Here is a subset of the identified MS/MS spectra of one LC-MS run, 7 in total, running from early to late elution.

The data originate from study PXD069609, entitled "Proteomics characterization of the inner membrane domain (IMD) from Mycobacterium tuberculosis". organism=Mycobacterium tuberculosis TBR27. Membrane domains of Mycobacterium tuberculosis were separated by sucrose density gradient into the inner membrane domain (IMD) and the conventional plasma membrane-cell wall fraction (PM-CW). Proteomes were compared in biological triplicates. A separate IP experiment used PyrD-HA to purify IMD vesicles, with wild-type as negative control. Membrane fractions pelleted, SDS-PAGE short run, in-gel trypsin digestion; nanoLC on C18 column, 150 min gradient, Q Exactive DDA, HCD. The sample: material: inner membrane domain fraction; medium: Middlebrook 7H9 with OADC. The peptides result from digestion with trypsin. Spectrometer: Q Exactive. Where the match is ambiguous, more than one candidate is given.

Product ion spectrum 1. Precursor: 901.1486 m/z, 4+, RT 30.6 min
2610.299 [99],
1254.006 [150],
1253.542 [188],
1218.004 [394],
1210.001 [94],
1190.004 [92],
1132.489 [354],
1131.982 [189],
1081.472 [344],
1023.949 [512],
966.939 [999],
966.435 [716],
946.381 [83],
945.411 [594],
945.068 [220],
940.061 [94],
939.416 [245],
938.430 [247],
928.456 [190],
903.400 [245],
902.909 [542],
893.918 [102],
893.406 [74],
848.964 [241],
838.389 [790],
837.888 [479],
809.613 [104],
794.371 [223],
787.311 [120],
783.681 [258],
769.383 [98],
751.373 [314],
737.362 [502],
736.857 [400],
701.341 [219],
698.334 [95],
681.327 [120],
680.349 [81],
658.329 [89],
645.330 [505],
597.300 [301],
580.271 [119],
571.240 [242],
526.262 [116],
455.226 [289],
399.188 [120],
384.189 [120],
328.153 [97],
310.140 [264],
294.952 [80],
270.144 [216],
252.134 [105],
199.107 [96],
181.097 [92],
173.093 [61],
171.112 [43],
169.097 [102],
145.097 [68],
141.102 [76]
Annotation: 141.10 int AP-CO, 145.10 a2+, 169.10 int AP, 171.11 int PT-CO, 173.09 b2+, 181.10 int PT-H2O, 199.11 int PT, 252.13 b3-H2O+, 270.14 b3+, 310.14 int PTE-H2O, 328.15 int PTE, 384.19 int PATN, 399.19 int APTE, 455.23 int PATNA, 526.26 int PATNAA, 571.24 int PTEAGD, 645.33 y6+, 681.33 b8-NH3+, 698.33 b8+, 701.34 y13++, 736.86 y14++, 737.36 y14++ iso1, 751.37 b9-H2O+, 769.38 b9+, 794.37 y15++, 837.89 y16++, 838.39 y16++ iso1, 893.41 y17-H2O++, 893.92 y17-H2O++ iso1, 928.46 y9+, 945.07 y28+++, 945.41 y28+++ iso1, 966.44 y19++, 966.94 y19++ iso1, 1023.95 y20++, 1081.47 y21++, 1131.98 y22++, 1132.49 y22++ iso1, 1218.00 y24++, 1253.54 y25++
Call: TAPATNAAAPTEAGDTDDGAESDASTERPADTSNPAR
Reliability: 90%
Molecular formula: C142H225N45O65
Intensity explained: 77%
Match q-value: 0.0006

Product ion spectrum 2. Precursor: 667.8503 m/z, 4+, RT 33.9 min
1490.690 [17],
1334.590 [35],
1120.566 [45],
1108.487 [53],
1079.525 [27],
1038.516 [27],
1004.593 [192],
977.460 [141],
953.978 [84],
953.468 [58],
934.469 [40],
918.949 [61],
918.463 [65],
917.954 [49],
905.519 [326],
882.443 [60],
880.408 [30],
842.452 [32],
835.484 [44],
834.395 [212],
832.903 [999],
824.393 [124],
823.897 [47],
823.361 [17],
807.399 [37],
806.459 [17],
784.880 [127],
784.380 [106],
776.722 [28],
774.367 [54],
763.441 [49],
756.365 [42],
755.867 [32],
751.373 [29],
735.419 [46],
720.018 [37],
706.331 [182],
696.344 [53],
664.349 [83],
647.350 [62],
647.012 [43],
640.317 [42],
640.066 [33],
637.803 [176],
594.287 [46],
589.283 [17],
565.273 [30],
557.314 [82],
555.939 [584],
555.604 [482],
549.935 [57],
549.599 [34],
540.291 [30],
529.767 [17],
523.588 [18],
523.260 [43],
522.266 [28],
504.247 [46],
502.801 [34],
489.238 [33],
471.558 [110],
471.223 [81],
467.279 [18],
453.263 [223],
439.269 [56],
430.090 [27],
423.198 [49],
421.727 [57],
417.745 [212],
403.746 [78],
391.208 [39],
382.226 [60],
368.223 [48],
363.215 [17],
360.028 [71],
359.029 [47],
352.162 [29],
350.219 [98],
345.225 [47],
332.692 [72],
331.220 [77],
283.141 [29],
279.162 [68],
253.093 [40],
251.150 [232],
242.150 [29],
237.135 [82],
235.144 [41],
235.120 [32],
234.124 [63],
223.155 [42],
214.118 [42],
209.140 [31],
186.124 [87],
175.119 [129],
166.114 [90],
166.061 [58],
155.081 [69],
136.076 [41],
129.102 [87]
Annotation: 155.08 int PG, 166.11 y2++, 175.12 y1+, 209.14 int VH-CO, 237.14 int VH, 242.15 int AVA, 253.09 int HD, 279.16 y4++, 331.22 y2+, 332.69 b6++, 350.22 int IVH, 352.16 int VHD, 382.23 b7++, 391.21 int PGVH, 417.75 b8++, 421.73 y7++, 423.20 int VHDA, 453.26 b9++, 471.22 y12+++, 471.56 y12+++ iso1, 502.80 b10++, 504.25 y13+++, 523.26 y14+++, 523.59 y14+++ iso1, 529.77 y9++, 540.29 y4-NH3+, 555.60 y15+++, 555.94 y15+++ iso1, 557.31 y4+, 594.29 y10++, 637.80 y11++, 647.35 b6-NH3+, 706.33 y12++, 755.87 y13++, 756.37 y13++ iso1, 763.44 b7+, 776.72 y22+++, 784.38 y14++, 784.88 y14++ iso1, 823.90 y15-H2O++, 824.39 y15-NH3++, 832.90 y15++, 842.45 y7+, 882.44 y16++, 905.52 b9+, 917.95 y17++, 918.46 y17++ iso1, 918.95 y17++ iso2, 953.47 y18++, 953.98 y18++ iso1, 1004.59 b10+, 1038.52 y20++
Call: KIVHDAVAAVPGVHSESEGVEPERR
Reliability: 99%
Molecular formula: C114H186N36O38
Intensity explained: 70%
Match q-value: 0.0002

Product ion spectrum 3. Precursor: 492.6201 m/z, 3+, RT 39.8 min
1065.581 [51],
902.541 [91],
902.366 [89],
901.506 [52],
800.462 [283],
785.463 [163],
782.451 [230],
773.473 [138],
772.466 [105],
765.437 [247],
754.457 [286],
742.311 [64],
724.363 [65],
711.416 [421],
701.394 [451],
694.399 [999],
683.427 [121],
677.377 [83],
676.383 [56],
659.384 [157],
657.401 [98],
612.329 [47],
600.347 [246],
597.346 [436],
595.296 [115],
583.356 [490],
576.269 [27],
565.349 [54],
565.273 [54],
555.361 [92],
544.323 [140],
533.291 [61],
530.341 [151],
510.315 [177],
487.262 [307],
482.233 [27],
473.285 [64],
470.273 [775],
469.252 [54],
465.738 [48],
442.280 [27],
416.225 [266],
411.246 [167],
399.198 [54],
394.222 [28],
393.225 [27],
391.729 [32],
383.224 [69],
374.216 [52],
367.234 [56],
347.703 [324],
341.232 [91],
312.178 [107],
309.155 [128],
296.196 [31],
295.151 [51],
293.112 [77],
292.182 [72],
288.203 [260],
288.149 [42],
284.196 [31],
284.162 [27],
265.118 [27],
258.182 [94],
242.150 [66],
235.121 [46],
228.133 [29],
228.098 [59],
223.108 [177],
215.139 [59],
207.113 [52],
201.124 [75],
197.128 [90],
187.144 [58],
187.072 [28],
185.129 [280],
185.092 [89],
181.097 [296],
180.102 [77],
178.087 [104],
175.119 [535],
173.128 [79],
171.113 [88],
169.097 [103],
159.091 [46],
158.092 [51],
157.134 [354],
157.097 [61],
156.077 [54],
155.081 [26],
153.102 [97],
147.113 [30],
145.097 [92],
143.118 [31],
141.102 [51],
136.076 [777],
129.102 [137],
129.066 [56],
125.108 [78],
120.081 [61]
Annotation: 141.10 int AP-CO, 157.10 int PS-CO, 157.13 int AL-CO, 158.09 y1-NH3+, 169.10 int AP, 175.12 y1+, 185.09 int PS, 185.13 int AL, 242.15 int LQ, 284.16 int PSV, 292.18 b5++, 295.15 y2-NH3+, 312.18 y2+, 341.23 b3+, 347.70 y6++, 374.22 y7-H2O++, 383.22 y7++, 391.73 b7++, 394.22 y3-NH3+, 411.25 y3+, 442.28 a4+, 470.27 b4+, 510.32 y4+, 555.36 a5+, 565.35 b5-H2O+, 583.36 b5+, 597.35 y5+, 676.38 y6-H2O+, 677.38 y6-NH3+, 683.43 a6+, 694.40 y6+, 711.42 b6+, 754.46 a7+, 765.44 y7+, 782.45 b7+
Call: RALELQAPSVVHR
Reliability: 99%
Molecular formula: C64H110N22O18
Intensity explained: 50%
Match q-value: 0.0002

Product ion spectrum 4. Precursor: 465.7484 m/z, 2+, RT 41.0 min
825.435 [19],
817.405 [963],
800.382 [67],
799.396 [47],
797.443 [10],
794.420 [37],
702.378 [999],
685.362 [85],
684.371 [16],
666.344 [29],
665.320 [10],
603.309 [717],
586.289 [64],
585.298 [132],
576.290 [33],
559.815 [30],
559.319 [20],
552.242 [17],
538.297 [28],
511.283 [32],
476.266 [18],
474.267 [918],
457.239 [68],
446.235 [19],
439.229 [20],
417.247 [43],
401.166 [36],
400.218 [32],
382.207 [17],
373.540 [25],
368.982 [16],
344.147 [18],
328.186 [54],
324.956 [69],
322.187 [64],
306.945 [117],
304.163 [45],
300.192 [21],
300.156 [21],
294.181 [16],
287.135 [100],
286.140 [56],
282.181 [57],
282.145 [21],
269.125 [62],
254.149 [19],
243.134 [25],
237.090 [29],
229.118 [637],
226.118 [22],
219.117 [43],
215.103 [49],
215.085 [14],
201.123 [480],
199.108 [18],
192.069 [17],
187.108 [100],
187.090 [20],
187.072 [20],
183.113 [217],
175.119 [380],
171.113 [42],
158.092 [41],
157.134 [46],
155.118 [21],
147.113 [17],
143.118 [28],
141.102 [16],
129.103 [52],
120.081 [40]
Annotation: 143.12 int GL-CO, 158.09 y1-NH3+, 171.11 int GL, 175.12 y1+, 187.07 int EG, 187.11 int DV-CO, 201.12 a2+, 215.10 int DV, 229.12 b2+, 243.13 int LE, 282.15 int EGL-H2O, 286.14 int VEG, 287.14 y2-NH3+, 300.16 int EGL, 300.19 a3+, 304.16 y2+, 328.19 b3+, 344.15 int DVE, 400.22 y3-NH3+, 401.17 int DVEG, 417.25 y3+, 474.27 y4+, 585.30 y5-H2O+, 586.29 y5-NH3+, 603.31 y5+, 684.37 y6-H2O+, 702.38 y6+, 799.40 y7-H2O+, 800.38 y7-NH3+, 817.41 y7+
Call: IDVEGLER
Reliability: 99%
Molecular formula: C39H67N11O15
Intensity explained: 80%
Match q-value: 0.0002

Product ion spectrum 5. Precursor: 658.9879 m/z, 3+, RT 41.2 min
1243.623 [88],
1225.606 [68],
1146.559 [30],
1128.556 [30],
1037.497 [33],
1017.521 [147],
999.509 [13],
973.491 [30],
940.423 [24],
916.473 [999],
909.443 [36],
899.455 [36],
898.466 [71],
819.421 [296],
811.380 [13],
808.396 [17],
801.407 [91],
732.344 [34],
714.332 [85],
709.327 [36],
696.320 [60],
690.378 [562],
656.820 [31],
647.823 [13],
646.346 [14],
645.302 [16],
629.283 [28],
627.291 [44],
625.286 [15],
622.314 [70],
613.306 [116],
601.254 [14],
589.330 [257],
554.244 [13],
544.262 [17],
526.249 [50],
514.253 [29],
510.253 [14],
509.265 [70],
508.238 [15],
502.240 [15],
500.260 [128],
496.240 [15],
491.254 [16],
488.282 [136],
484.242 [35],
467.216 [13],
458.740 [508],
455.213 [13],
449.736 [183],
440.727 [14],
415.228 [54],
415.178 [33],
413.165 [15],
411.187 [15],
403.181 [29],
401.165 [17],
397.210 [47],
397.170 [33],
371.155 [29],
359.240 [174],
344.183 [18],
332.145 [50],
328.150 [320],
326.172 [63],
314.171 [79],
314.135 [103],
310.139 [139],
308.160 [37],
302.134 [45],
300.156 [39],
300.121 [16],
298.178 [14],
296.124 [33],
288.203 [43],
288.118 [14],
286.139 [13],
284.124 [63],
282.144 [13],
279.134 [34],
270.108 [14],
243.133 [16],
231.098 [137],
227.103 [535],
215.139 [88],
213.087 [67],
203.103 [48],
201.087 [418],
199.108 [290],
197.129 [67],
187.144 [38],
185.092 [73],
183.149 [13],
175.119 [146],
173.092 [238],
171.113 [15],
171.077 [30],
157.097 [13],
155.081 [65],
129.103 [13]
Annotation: 157.10 int SP-CO, 171.11 int TP-CO, 173.09 a2+, 175.12 y1+, 185.09 int SP, 187.14 int LT-CO, 197.13 int LT-H2O, 199.11 int TP, 201.09 b2+, 203.10 int TT, 213.09 int TE-H2O, 215.14 int LT, 227.10 int PE, 231.10 int TE, 243.13 int EL, 284.12 int TEA-H2O, 286.14 int TSP, 288.20 y2+, 296.12 int SPE-H2O, 302.13 int TEA, 310.14 int PET-H2O, 314.14 int SPE, 314.17 b3+, 326.17 int ELT-H2O, 328.15 int PET, 332.15 int TET, 344.18 int ELT, 359.24 y3+, 397.21 b4-H2O+, 403.18 int TTEA, 415.18 int ETSP, 449.74 y8-H2O++, 458.74 y8++, 488.28 y4+, 500.26 y9-H2O++, 509.27 y9++, 526.25 b5-H2O+, 544.26 b5+, 554.24 int PETPE, 589.33 y5+, 613.31 y11-H2O++, 622.31 y11++, 629.28 int PETTEA, 656.82 y12-H2O++, 690.38 y6+, 714.33 b7-H2O+, 732.34 b7+, 801.41 y7-H2O+, 811.38 b8-H2O+, 819.42 y7+, 898.47 y8-H2O+, 899.46 y8-NH3+, 916.47 y8+, 940.42 b9-H2O+, 999.51 y9-H2O+, 1017.52 y9+, 1128.56 y10-H2O+, 1146.56 y10+, 1225.61 y11-H2O+, 1243.62 y11+
Call: AELTETSPETPETTEAIR
Reliability: 99%
Molecular formula: C82H135N21O35
Intensity explained: 89%
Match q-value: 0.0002
Probable second peptide in the scan: APIQTVGENFSR, charge 2, m/z 659.84; its peaks: 709.33 y6+, 808.40 y7+, 909.44 y8+, 1037.50 y9+

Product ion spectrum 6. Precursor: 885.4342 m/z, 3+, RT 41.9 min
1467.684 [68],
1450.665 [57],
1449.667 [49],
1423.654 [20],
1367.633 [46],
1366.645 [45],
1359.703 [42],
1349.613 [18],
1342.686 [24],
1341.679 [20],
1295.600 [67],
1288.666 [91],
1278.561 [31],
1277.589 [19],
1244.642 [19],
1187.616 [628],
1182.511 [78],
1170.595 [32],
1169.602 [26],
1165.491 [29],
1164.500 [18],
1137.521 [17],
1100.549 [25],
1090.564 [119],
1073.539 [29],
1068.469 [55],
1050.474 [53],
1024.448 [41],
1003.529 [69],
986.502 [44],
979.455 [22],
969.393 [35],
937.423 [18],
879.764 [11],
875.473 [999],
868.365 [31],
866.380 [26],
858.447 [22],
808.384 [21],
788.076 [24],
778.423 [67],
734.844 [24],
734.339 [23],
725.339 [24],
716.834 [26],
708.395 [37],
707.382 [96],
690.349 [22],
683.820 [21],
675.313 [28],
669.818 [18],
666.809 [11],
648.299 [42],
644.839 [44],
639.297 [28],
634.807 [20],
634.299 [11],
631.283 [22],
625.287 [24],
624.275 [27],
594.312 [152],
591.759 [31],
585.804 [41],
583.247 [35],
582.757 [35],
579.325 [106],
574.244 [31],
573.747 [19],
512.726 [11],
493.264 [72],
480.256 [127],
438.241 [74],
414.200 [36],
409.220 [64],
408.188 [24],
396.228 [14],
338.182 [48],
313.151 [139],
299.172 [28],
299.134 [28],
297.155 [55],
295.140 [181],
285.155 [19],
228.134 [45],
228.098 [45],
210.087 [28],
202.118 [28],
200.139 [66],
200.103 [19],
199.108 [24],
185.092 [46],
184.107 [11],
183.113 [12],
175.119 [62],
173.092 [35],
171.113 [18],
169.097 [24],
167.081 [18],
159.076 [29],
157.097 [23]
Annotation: 157.10 int PS-CO, 159.08 b2+, 167.08 int PS-H2O, 169.10 int PA, 171.11 int VA, 173.09 int AT, 175.12 y1+, 185.09 int PS, 199.11 int TP, 200.10 int AQ, 200.14 int NI-CO, 228.10 b3-H2O+, 228.13 int NI, 295.14 int PSQ-H2O, 297.16 int QPA, 299.13 b4-H2O+, 299.17 int NIA, 313.15 int PSQ, 338.18 y2+, 396.23 int PAQV, 409.22 y3+, 414.20 int TPSQ, 438.24 y8++, 480.26 y4+, 579.33 y5+, 582.76 b12-H2O++, 583.25 b12-NH3++, 585.80 y11-NH3++, 591.76 b12++, 594.31 y11++, 639.30 b13-H2O++, 644.84 y12++, 648.30 b13++, 675.31 b14-NH3++, 683.82 b14++, 690.35 y6-NH3+, 707.38 y6+, 708.40 y6+ iso1, 725.34 b15-H2O++, 734.34 b15++, 734.84 b15++ iso1, 778.42 y7+, 858.45 y8-NH3+, 875.47 y8+, 879.76 p-NH3+++, 969.39 b10+, 986.50 y9-NH3+, 1003.53 y9+, 1068.47 b11+, 1073.54 y10-NH3+, 1090.56 y10+, 1164.50 b12-H2O+, 1165.49 b12-NH3+, 1170.60 y11-NH3+, 1182.51 b12+, 1187.62 y11+, 1277.59 b13-H2O+, 1278.56 b13-NH3+, 1288.67 y12+, 1295.60 b13+, 1341.68 y13-H2O+, 1342.69 y13-NH3+, 1349.61 b14-NH3+, 1359.70 y13+, 1366.65 b14+, 1367.63 b14+ iso1, 1449.67 b15-H2O+, 1450.67 b15-NH3+, 1467.68 b15+
Call: GTSANQDGHTVNIATPSQPAQVAAYR
Reliability: 99%
Molecular formula: C111H176N36O40
Intensity explained: 86%
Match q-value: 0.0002

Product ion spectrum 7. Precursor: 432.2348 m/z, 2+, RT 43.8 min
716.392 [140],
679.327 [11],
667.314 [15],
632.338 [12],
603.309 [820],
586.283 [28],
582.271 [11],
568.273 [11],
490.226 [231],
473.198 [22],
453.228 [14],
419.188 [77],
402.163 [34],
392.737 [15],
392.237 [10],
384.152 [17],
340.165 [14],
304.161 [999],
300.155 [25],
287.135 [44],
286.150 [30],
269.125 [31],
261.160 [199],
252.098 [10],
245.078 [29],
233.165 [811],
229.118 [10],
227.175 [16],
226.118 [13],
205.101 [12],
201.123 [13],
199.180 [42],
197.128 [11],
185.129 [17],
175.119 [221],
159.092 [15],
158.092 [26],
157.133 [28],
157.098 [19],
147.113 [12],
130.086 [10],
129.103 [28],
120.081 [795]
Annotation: 120.08 imm. F, 157.13 int LA-CO, 158.09 y1-NH3+, 175.12 y1+, 185.13 int LA, 199.18 int LL-CO, 227.18 int LL, 233.17 a2+, 245.08 int DE, 261.16 b2+, 286.15 y2-H2O+, 287.14 y2-NH3+, 300.16 int LAD, 304.16 y2+, 402.16 y3-NH3+, 419.19 y3+, 473.20 y4-NH3+, 490.23 y4+, 586.28 y5-NH3+, 603.31 y5+, 716.39 y6+
Call: FLLADER
Reliability: 99%
Molecular formula: C39H62N10O12
Intensity explained: 94%
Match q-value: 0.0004